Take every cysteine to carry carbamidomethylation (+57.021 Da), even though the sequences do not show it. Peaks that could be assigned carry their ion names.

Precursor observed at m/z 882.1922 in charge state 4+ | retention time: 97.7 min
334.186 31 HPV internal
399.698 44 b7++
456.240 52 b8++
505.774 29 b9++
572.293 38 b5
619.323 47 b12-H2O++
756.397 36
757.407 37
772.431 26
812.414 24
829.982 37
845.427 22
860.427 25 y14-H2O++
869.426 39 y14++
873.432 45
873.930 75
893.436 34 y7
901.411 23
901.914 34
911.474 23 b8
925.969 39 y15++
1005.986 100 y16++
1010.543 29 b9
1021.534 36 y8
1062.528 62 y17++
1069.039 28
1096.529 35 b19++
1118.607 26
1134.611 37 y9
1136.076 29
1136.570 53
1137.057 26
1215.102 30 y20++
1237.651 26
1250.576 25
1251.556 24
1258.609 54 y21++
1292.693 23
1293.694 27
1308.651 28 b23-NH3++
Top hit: THPVHPELVSGTFLCLDCQTVIKDVEQQFK, 90%
Modified residues: only the fixed ones
Formula: C156H245N41O48S2
Cleavages seen: 13 of 29
Measured neutral mass: 3524.740 Da
Stretches of unproven order: T1-H5, P6-E7, G11-F13, D17-Q19, T20-V21, D24-K30

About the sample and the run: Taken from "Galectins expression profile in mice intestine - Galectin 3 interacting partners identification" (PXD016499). Taxon: Mus musculus. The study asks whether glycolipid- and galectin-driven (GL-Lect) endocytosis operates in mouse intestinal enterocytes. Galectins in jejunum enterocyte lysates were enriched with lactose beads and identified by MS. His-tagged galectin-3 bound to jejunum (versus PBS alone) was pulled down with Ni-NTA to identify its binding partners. Conditions of this sample: strain: C57BL/6; material: jejunum enterocytes. The proteins were cleaved with trypsin. Fragmentation was done with HCD.